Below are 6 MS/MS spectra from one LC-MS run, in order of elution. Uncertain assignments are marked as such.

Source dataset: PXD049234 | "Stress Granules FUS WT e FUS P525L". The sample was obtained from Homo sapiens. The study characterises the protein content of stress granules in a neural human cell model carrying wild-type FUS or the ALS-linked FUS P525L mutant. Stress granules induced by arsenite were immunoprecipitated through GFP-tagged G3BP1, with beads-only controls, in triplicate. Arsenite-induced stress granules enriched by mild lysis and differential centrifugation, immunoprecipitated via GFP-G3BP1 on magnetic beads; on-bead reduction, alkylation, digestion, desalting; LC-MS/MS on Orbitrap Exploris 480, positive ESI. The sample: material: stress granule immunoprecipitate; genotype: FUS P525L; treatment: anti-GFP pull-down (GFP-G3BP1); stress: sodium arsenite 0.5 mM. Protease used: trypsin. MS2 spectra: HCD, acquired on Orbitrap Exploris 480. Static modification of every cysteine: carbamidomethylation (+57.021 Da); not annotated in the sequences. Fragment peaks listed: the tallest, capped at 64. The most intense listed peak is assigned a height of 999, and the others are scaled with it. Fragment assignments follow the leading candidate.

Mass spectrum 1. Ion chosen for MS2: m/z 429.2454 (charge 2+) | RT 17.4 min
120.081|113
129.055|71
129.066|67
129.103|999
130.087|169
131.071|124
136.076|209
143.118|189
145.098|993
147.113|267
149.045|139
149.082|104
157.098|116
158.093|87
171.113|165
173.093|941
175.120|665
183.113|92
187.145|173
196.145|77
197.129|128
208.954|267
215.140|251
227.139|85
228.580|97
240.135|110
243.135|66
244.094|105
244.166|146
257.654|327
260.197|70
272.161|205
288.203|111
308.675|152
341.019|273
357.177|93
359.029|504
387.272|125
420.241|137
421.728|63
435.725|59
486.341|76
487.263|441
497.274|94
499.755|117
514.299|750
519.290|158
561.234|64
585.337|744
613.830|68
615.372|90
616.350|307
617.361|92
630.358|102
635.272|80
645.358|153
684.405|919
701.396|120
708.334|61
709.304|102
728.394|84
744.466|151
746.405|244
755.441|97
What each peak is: y1 +R (175.120) | y4 +PIE (514.299) | y4++ (257.654) | y5 +A (585.337) | y6 +V (684.405) | y7 +A (755.441) | b2 +TA (173.093) | b3 +V (272.161) | y1-NH3 (158.093) | y4-NH3 (497.274) | a2 (145.098) | a3 (244.166) | int. AV-CO (143.118) | int. AV (171.113) | int. IE-CO (215.140) | int. IE (243.135)
Interpretation: TAVAPIER selected as M+1
Confidence: outside chance, 35%

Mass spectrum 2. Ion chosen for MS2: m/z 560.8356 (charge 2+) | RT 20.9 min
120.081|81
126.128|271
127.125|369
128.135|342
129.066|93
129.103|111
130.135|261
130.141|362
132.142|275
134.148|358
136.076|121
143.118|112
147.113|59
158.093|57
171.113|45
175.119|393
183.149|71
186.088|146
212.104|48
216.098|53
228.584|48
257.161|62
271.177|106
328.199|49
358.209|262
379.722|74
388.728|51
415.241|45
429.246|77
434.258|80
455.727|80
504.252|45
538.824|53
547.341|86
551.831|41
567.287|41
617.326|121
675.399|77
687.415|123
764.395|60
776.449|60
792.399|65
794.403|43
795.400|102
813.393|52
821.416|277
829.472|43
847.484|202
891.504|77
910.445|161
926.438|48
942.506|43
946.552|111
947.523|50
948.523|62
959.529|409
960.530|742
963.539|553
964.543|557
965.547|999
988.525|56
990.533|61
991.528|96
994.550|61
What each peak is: none made
Interpretation: no confident match
Part of the spectrum fits: GAGLGFSTAPNK (2+), giving b2 (129.066) | y1 (147.113) | b3 (186.088) | y3 (358.209) | y4 (429.246) | y6 (617.326) | y7 (764.395) | y8 (821.416)

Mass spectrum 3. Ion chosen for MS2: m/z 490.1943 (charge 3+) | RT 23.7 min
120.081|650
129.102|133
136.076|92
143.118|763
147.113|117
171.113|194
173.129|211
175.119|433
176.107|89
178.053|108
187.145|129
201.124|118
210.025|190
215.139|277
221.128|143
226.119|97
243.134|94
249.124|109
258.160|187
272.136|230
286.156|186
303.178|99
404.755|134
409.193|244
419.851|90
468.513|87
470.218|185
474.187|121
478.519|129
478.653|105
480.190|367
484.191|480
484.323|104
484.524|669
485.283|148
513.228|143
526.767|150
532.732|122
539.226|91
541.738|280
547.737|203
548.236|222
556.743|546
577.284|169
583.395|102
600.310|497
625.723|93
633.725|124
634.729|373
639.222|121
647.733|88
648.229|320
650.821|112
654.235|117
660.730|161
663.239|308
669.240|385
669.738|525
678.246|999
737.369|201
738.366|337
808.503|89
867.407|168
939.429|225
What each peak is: none made
Interpretation: unidentified

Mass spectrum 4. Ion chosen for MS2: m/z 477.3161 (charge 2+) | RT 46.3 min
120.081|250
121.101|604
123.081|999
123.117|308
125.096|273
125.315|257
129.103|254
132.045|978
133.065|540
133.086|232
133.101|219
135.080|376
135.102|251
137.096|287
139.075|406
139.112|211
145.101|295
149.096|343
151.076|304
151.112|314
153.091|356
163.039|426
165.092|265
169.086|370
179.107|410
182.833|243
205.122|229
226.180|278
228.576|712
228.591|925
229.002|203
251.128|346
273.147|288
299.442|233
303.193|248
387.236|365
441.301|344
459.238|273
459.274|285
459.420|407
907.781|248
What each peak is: none made
Interpretation: none found

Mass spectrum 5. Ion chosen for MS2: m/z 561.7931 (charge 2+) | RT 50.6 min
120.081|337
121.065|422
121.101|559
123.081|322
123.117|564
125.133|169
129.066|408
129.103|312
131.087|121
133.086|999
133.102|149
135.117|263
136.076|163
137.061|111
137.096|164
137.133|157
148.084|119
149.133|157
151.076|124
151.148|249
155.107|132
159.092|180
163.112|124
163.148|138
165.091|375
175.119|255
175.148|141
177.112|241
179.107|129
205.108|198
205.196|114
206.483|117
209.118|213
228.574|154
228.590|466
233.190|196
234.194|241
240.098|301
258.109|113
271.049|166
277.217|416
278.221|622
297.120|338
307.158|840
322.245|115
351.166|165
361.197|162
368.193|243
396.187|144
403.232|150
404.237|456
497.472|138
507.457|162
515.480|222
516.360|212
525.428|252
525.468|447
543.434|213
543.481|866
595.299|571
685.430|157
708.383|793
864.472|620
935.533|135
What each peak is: none made
Interpretation: no reliable match

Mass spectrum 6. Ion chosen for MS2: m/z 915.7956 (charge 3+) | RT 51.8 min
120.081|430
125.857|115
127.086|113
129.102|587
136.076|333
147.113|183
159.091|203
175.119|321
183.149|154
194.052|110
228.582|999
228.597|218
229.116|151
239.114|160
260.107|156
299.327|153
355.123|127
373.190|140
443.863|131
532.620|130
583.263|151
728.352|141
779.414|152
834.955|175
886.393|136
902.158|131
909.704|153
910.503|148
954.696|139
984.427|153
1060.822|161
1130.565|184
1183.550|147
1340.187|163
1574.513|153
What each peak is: none made
Interpretation: no reliable match